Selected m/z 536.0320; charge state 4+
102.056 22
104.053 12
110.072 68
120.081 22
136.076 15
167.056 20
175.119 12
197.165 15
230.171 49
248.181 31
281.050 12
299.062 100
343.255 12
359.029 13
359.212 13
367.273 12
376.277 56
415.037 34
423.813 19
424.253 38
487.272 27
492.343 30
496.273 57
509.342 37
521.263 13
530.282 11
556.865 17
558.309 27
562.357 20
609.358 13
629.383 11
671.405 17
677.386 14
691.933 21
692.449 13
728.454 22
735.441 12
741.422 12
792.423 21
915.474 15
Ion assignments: 376.277 is y_1, 562.357 is y_2, 677.386 is y_3, 359.212 is b_1, 496.273 is b_2, 609.358 is b_3, 102.056 is imm(E), 104.053 is imm(M), 110.072 is imm(H), 230.171 is intact tag
Peptide: (tmt)-EHIMQMLQSHDWK(tmt)
Reliability: firm, 99%
Other contenders: none close
Modified residues: a TMT 6/10/11-plex tag on the N-terminus and a TMT 6/10/11-plex tag on K13; Calculated mass: 2140.0963 Da; Share of listed intensity explained: 33%; Source protein: Ran-binding protein 6 (Ranbp6, D4A634); Residues: 369-381; Taxon: Rattus norvegicus; Observed mass: 2140.099 Da

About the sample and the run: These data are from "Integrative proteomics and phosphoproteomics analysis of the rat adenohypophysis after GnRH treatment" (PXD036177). In terms of species, the sample is from Rattus norvegicus. Sample conditions: material: adenohypophysis; multiplexed conditions: negative control and GnRH (gonadorelin) treated. For digestion, trypsin was used. The peptide ions were fragmented by HCD; the mass spectrometer was Q Exactive HF.